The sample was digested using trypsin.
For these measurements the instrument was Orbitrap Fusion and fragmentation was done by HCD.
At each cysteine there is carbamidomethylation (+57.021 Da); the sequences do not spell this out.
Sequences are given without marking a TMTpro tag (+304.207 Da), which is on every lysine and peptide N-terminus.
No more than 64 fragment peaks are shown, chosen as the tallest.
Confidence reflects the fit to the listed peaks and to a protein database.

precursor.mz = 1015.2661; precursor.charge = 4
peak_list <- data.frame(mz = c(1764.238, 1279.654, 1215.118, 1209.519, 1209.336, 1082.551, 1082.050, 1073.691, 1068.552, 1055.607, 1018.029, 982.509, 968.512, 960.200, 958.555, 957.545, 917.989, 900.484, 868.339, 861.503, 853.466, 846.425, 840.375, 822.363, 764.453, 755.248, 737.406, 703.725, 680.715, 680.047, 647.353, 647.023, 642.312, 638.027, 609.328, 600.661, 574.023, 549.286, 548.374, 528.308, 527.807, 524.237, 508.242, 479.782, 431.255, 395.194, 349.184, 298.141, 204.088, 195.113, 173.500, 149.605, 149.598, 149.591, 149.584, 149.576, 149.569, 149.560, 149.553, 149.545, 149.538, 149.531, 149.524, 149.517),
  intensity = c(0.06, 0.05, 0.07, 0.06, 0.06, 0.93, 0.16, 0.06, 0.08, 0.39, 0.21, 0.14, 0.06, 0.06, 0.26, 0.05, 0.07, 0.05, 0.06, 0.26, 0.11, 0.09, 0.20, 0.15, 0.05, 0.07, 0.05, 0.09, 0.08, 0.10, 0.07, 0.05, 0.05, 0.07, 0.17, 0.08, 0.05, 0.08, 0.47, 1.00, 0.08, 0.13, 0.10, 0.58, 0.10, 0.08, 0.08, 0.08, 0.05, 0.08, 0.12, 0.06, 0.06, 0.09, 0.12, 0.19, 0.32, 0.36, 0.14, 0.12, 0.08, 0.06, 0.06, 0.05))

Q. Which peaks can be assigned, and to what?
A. 548.37 (y2 +PK) | 764.45 (y4 +SE) | 861.50 (y5 +P) | 431.26 (y5++) | 958.56 (y6 +P) | 479.78 (y6++) | 1055.61 (y7 +P) | 528.31 (y7++) | 549.29 (b2 +DE) | 846.43 (b5 +PAE) | 853.47 (b10++) | 917.99 (b11++ +E) | 982.51 (b12++ +E) | 1018.03 (b13++ +A) | 1082.55 (b14++ +E) | 1215.12 (b17++ +PPA) | 1279.65 (b18++ +E) | 195.11 (int. PP) | 298.14 (int. EPA) | 395.19 (int. AEPP) | 508.24 (int. PPPSE) | 524.24 (int. PPAEE)

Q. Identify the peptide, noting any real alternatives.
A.
#1 DEPAEQGELKEEAEPPAEETSQPPPSEPK, 99%

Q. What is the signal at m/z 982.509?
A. You are looking at b12++ at m/z 982.509, which corresponds to the first 12 residues (DEPAEQGELKEE), charge 2+.

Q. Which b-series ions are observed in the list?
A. b2, b5, b10, b11, b12, b13, b14, b17 and b18.

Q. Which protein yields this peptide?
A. Hypoxia up-regulated protein 1 (Hyou1, Q9JKR6), residues 614 to 642.

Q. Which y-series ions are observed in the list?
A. y2, y4, y5, y6 and y7.